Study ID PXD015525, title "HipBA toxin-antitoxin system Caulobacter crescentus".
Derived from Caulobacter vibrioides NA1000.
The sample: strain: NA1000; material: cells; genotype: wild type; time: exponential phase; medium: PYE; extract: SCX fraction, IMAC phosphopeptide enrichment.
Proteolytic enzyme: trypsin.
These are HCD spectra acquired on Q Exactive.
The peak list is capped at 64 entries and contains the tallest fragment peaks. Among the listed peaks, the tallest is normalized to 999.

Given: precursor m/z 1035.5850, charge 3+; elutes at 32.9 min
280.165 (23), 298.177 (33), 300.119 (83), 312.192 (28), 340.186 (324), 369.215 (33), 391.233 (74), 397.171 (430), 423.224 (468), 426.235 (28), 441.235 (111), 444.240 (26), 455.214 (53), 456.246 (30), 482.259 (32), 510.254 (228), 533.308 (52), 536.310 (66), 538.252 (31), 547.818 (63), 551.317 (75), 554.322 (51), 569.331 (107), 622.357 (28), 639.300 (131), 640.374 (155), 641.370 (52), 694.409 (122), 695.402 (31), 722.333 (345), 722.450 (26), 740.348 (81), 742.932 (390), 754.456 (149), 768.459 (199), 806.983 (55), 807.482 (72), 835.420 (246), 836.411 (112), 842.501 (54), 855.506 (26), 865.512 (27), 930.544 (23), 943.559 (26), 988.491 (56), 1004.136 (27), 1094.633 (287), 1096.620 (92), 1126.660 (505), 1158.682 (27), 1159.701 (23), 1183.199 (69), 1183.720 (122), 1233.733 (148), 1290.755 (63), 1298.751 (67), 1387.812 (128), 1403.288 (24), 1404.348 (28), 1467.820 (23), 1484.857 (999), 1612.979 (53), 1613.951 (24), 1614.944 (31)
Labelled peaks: 754.46 (y7); 855.51 (y8 +T); 1094.63 (y11 +PAA); 547.82 (y11^2+); 1290.76 (y13 +PV); 1387.81 (y14 +P); 694.41 (y14^2+); 1484.86 (y15 +P); 742.93 (y15^2+); 806.98 (y16^2+ +K); 842.50 (y17^2+ +A); 1126.66 (y23^2+); 1183.20 (y24^2+ +L); 1233.73 (y25^2+ +T); 300.12 (b3 +[+27.9949]-GVD); 397.17 (b4 +P); 510.25 (b5 +L); 639.30 (b6 +E); 740.35 (b7 +T); 640.37 (y6-NH3); 369.22 (y7-NH3^2+); 1467.82 (y15-NH3); 722.33 (b7-H2O); 835.42 (b8-H2O); 482.26 (a5); 280.17 (int(PVT-H2O)); 298.18 (int(PVT)); 312.19 (int(TLP)); 340.19 (int(PLE)); 391.23 (int(PPPV)); 441.24 (int(PLET)); 455.21 (int(DPLE)); 456.25 (int(PVTAS)); 533.31 (int(PPVPAA)); 554.32 (int(PLETL)); 569.33 (int(PVTASL)); 807.48 (y16^2+ iso1)
Leading candidate: [+27.9949]-GVDPLETLPVTASLAKPPPVPAATPGQLLAR [40%]; or something unlisted [60%]
Neutral mass: 3103.733 Da